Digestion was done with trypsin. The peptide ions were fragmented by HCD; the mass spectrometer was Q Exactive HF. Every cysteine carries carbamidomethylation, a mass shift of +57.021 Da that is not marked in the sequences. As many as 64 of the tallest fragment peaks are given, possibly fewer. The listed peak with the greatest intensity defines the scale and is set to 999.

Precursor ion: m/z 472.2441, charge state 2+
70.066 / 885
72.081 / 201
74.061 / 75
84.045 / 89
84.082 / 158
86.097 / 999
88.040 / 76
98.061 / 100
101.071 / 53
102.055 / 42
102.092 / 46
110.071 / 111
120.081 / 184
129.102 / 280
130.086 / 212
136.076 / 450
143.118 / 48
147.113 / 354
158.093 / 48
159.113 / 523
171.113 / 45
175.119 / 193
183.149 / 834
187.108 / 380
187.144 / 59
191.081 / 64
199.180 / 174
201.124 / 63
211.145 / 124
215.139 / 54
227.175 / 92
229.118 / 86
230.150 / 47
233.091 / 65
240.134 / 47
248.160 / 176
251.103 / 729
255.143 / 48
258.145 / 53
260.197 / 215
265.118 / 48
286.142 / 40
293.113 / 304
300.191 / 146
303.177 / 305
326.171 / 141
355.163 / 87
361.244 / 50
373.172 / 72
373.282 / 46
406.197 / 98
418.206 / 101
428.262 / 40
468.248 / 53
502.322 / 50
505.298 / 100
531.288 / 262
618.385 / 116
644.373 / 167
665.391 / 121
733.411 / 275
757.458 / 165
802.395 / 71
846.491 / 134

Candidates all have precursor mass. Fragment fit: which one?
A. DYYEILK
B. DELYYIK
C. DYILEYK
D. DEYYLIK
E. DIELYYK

It's A: DYYEILK. b and y ions matched in the spectrum: 5 for A, 2 for B, 2 for C, 3 for D and 2 for E.

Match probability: 98%
Marked peaks:
  84.045 E-H2O immonium
  84.082 K-NH3 immonium
  86.097 L/I immonium
  88.040 a1
  102.055 E immonium
  129.102 y1-H2O
  130.086 y1-NH3
  136.076 Y immonium
  147.113 y1
  251.103 a2
  260.197 y2
  373.282 y3
  406.197 internal YEI
  502.322 y4
  665.391 y5